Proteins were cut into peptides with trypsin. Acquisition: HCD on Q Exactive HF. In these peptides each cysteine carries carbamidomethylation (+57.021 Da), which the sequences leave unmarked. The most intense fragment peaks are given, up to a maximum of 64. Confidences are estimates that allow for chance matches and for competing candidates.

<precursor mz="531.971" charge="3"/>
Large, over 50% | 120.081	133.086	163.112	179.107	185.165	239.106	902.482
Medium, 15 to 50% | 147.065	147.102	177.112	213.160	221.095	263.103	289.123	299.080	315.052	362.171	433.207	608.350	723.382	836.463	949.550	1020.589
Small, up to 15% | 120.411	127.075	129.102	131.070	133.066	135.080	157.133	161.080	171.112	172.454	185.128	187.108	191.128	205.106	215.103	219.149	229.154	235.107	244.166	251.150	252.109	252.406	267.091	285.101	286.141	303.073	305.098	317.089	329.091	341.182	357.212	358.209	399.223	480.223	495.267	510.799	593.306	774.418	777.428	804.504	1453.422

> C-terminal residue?
K = lysine.

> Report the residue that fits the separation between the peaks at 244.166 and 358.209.
Peak-to-peak difference 114.043; matches asparagine (N), residue mass 114.043.

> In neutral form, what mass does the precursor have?
In daltons, 1592.891, from (m/z − 1.00728) × 3.

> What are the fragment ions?
y_2 244.166, y_3 358.209, y_4 495.267, y_5 608.350, y_6 723.382, y_7 836.463, y_8 949.550, y_9 1020.589, y_9^2 510.799, b_2 213.160, y_1-H2O 129.102, y_3-NH3 341.182, a_2 185.165, int DVA 286.141, int VFD 362.171, int DVAL 399.223, int FDVA 433.207, int DLHN 480.223, imm F 120.081

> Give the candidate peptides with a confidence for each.
LVFDVALLDLHNPK, 99%

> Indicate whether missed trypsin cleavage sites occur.
No missed cleavages.